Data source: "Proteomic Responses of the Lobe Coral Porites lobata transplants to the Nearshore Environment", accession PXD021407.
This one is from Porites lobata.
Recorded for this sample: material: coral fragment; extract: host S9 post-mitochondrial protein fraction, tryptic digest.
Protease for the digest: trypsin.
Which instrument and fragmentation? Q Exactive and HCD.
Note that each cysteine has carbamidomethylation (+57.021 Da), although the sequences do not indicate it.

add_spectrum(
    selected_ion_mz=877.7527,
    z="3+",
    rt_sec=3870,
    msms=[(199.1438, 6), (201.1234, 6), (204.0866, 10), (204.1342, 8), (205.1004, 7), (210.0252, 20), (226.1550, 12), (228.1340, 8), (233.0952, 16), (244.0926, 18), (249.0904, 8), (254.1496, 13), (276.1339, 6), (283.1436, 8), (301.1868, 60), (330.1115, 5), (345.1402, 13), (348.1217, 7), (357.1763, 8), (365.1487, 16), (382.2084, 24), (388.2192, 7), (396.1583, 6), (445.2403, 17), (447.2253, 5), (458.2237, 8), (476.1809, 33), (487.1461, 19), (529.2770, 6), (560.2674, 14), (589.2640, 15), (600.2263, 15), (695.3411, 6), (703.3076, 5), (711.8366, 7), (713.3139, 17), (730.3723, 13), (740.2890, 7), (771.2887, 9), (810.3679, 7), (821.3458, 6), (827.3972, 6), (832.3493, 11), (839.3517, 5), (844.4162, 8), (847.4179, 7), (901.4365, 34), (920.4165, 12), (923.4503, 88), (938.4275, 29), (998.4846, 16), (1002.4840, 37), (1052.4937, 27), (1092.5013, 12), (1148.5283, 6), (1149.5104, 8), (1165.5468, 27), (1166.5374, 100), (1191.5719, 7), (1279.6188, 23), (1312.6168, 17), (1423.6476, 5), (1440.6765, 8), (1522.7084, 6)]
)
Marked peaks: 204.1342 is y2, 301.1868 is y3, 388.2192 is y4, 445.2403 is y5, 560.2674 is y6, 730.3723 is y8, 844.4162 is y9, 901.4365 is y10, 1002.4840 is y11, 1165.5468 is y12, 1312.6168 is y13, 1440.6765 is y14, 847.4179 is y17^2, 1166.5374 is y22^2, 199.1438 is b2, 447.2253 is b4, 695.3411 is b6, 810.3679 is b7, 938.4275 is b8, 1092.5013 is b10, 1191.5719 is b11, 357.1763 is y8-NH3^2, 1148.5283 is y12-NH3, 1423.6476 is y14-NH3, 711.8366 is y14-H2O^2, 1522.7084 is y15-NH3, 920.4165 is b8-H2O, 201.1234 is internal VT, 228.1340 is internal VQ, 244.0926 is internal DQ, 249.0904 is internal TM[Oxidation], 254.1496 is internal PGV, 276.1339 is internal QF, 345.1402 is internal TDQ, 382.2084 is internal QPGV, 396.1583 is internal TM[Oxidation]F, 529.2770 is internal PGVQF
Peptide call: VVTM[Oxidation]FTDQPGVQFYTGNGLDGSPGK (confidence 99%)
Modifications: oxidation on M4
Chemical formula: C116H175N29O39S
Theoretical neutral mass: 2630.2323 Da
Precursor mass error: +1.5 ppm
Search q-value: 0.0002
Protein's organism: Porites lobata
Observed mass: 2630.236 Da